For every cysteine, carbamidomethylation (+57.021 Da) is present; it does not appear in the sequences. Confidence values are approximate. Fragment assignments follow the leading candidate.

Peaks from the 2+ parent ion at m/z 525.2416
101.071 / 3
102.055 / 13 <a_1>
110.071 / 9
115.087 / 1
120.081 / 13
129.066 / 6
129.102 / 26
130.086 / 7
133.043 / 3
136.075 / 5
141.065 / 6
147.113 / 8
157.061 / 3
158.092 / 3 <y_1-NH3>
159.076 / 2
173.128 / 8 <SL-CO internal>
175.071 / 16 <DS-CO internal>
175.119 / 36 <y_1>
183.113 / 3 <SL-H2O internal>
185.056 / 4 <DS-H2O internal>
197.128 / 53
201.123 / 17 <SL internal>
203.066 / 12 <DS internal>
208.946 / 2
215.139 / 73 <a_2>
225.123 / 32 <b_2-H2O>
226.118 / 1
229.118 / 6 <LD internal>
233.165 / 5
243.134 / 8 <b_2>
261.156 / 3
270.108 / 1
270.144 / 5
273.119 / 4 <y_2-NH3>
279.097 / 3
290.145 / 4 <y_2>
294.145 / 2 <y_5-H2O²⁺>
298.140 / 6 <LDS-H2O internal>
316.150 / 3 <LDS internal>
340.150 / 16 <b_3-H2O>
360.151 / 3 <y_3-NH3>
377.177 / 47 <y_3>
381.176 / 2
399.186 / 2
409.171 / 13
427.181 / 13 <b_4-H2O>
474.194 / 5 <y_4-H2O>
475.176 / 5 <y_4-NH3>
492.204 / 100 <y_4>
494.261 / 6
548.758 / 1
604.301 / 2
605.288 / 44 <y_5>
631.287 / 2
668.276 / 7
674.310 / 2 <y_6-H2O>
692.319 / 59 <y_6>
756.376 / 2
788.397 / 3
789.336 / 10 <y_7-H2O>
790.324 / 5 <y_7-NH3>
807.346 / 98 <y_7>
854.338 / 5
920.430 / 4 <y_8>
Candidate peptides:
1. ELDSLN(deam)SDR [very strong]
PTMs: deamidation on N6
Formula: C41H68N12O20
Precursor error: +1.3 ppm
Bonds covered: 8 of 8
Observed mass: 1048.469 Da
Residues the ladder does not order: none

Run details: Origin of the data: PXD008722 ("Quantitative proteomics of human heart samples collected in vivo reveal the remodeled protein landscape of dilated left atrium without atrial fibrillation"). organism=Homo sapiens. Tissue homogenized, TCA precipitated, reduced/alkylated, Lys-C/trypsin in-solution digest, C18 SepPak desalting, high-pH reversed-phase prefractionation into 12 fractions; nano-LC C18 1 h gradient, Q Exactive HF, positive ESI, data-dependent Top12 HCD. Sample conditions: material: right atrium biopsy; clinical group: mitral valve regurgitation; fraction: 5. Cleavage enzyme: trypsin. Fragmented by HCD.